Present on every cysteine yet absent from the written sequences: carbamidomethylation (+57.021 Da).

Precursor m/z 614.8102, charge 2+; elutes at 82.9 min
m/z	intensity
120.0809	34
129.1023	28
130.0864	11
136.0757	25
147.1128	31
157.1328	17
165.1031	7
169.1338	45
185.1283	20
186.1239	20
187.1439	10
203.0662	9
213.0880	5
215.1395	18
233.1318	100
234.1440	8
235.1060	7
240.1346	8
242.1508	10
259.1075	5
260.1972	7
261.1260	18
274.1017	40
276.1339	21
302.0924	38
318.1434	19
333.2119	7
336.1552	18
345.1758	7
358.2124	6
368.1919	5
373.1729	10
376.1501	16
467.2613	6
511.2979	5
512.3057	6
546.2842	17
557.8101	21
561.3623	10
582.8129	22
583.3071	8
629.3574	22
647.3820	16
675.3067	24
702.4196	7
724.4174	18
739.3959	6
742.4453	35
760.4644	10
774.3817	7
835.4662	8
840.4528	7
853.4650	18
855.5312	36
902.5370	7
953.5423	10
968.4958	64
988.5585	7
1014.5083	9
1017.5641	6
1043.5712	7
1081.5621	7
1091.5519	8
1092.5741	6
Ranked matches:
- M[+15.9949]IDEYTSLLK 0.99
Mods: oxidation on M1
Elemental formula: C54H89N11O19S
Calculated monoisotopic mass: 1227.6057 Da
Precursor mass error: +0.1 ppm
Matched intensity: 36%
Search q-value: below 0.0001
Fragment annotation:
120.0809	34	?
129.1023	28	y_1-H2O
130.0864	11	y_1-NH3
136.0757	25	imm Y
147.1128	31	y_1
157.1328	17	?
165.1031	7	?
169.1338	45	?
185.1283	20	?
186.1239	20	?
187.1439	10	?
203.0662	9	?
213.0880	5	?
215.1395	18	?
233.1318	100	a_2
234.1440	8	?
235.1060	7	?
240.1346	8	?
242.1508	10	?
259.1075	5	?
260.1972	7	y_2
261.1260	18	b_2
274.1017	40	?
276.1339	21	?
302.0924	38	?
318.1434	19	?
333.2119	7	?
336.1552	18	?
345.1758	7	?
358.2124	6	?
368.1919	5	?
373.1729	10	?
376.1501	16	b_3
467.2613	6	?
511.2979	5	?
512.3057	6	?
546.2842	17	?
557.8101	21	?
561.3623	10	y_5
582.8129	22	precursor-CH4SO++
583.3071	8	?
629.3574	22	?
647.3820	16	?
675.3067	24	?
702.4196	7	?
724.4174	18	y_6
739.3959	6	?
742.4453	35	?
760.4644	10	?
774.3817	7	?
835.4662	8	y_7-H2O
840.4528	7	?
853.4650	18	y_7
855.5312	36	?
902.5370	7	?
953.5423	10	?
968.4958	64	y_8
988.5585	7	?
1014.5083	9	?
1017.5641	6	?
1043.5712	7	?
1081.5621	7	y_9
1091.5519	8	?
1092.5741	6	?

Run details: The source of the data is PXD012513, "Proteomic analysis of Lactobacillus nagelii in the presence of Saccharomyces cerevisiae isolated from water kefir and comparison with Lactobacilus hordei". Sample conditions: organism: Liquorilactobacillus hordei; strain: TMW 1.1822; material: whole culture cells; treatment: none (single culture); time: 10 hour; medium: water kefir medium. The proteins underwent trypsin digestion. The spectra come from Q Exactive HF, and fragmentation was by HCD.